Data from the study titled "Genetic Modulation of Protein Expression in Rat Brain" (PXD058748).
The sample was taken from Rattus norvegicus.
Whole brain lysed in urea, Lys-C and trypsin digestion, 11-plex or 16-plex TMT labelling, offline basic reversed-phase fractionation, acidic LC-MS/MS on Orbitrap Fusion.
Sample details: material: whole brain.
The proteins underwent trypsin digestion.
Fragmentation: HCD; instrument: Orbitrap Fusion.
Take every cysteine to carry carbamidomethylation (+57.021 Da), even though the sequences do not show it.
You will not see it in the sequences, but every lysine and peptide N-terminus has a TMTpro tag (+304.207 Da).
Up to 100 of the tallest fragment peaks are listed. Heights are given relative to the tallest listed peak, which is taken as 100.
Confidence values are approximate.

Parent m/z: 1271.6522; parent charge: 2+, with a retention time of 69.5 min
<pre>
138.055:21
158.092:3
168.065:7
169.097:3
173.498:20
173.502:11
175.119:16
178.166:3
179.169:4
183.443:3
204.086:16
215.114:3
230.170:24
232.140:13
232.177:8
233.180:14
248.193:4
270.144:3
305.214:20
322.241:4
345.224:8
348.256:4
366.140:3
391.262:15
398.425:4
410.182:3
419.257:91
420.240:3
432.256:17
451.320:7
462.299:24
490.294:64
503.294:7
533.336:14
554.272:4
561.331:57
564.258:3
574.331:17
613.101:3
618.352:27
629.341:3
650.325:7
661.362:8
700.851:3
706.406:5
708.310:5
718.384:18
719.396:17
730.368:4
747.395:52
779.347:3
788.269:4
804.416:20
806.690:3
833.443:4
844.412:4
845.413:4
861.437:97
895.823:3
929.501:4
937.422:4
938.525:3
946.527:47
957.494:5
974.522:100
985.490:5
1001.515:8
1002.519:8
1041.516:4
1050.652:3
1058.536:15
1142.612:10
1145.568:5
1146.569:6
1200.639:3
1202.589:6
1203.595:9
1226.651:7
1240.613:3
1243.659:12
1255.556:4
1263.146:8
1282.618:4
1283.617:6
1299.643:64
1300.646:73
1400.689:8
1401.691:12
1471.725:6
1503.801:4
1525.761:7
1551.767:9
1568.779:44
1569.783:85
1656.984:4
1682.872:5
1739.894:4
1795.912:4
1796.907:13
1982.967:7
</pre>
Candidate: NAAGEGGLPATPGSGPWGSAASLGR, 99%
Modified residues: only the fixed ones; Chemical formula: C103[13C]7H173N31[15N]2O36; Theoretical neutral mass: 2541.2897 Da; Cleavages seen: 23 of 24; From protein: Proline-rich transmembrane protein 3 (Prrt3, D3ZWQ0); Protein positions: 752-776; Species: Rattus norvegicus; Neutral mass: 2541.290 Da; Residues the ladder does not order: P16-W17
Peak identities: 175.119 is y1; 232.140 is y2; 345.224 is y3; 432.256 is y4; 503.294 is y5; 574.331 is y6; 661.362 is y7; 718.384 is y8; 1001.515 is y10; 1058.536 is y11; 1145.568 is y12; 1202.589 is y13; 1299.643 is y14; 650.325 is y14++; 1400.689 is y15; 700.851 is y15++; 1471.725 is y16; 1568.779 is y17; 1795.912 is y20; 419.257 is b1; 490.294 is b2; 561.331 is b3; 618.352 is b4; 747.395 is b5; 804.416 is b6; 861.437 is b7; 974.522 is b8; 1142.612 is b10; 1243.659 is b11; 158.092 is y1-NH3; 215.114 is y2-NH3; 1041.516 is y11-NH3; 1282.618 is y14-NH3; 1551.767 is y17-NH3; 730.368 is b5-NH3; 844.412 is b7-NH3; 957.494 is b8-NH3; 391.262 is a1; 462.299 is a2; 533.336 is a3; 719.396 is a5; 833.443 is a7; 946.527 is a8; 1263.146 is p-NH3++; 169.097 is internal-PA; 270.144 is internal-PAT; 305.214 is whole tag; 1002.519 is y10 M+1; 1146.569 is y12 M+1; 1203.595 is y13 M+1; 1283.617 is y14-NH3 M+1; 1300.646 is y14 M+1; 1401.691 is y15 M+1